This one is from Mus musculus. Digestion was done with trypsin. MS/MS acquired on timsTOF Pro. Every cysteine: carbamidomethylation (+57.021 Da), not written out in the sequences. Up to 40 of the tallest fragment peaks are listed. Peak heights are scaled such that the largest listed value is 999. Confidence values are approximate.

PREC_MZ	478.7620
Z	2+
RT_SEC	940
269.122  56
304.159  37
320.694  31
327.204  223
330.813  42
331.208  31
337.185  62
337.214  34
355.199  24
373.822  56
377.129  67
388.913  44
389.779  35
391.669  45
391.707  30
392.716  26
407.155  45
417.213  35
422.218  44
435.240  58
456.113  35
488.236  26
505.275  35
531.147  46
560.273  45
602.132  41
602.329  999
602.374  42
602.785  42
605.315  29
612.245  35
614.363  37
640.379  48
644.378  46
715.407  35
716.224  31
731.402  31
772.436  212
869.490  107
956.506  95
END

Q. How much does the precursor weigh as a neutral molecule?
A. 955.509 Da; that is (m/z − 1.00728) times 2.

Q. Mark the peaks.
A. [(505.275, "y5"), (602.329, "y6"), (715.407, "y7"), (772.436, "y8"), (869.490, "y9"), (355.199, "b4"), (417.213, "y4-NH3"), (337.185, "b4-H2O"), (327.204, "a4")]

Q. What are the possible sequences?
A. SPGLPASTAR, confident

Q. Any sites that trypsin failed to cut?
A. No missed cleavages.

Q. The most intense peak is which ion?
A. The annotation at m/z 602.329 is y6, which stands for the last 6 residues (PASTAR), charge 1+.